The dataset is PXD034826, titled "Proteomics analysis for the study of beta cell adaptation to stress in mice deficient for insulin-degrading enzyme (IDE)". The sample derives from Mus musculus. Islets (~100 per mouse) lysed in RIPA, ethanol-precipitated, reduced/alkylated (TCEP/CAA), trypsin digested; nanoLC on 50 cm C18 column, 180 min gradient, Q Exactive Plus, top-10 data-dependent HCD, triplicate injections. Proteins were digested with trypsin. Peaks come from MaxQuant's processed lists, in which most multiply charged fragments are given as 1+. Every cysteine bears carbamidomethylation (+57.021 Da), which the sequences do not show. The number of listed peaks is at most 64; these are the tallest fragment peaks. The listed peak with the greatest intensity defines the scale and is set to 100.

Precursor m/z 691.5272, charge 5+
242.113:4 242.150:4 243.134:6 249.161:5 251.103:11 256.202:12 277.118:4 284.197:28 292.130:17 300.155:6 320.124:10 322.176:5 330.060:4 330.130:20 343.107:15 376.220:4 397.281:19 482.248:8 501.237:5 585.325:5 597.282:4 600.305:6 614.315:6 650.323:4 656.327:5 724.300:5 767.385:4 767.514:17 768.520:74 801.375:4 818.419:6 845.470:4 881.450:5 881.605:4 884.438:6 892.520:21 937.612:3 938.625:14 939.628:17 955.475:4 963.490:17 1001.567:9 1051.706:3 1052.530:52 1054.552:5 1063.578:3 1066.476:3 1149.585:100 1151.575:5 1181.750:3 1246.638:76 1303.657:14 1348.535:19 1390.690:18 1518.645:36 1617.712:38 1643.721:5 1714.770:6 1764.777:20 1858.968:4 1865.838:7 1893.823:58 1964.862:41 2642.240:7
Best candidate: SYIEGYVPSQADVAVFEAVSGPPPADLCHALR plus a calcium ion in place of two protons (+37.947 Da), site not determined (prob. 90%)
Species: Mus musculus
Measured neutral mass: 3452.600 Da
Peak assignments:
656.327  y5
884.438  y7
955.475  y8
1052.530  y9
1149.585  y10
1246.638  y11
1303.657  y12
1390.690  y13
2642.240  y25
251.103  b2
1348.535  b12
1518.645  b14
1617.712  b15
1764.777  b16
1893.823  b17
1964.862  b18
1865.838  a17
242.113  internal SGP
243.134  internal IE
277.118  internal FE
300.155  internal IEG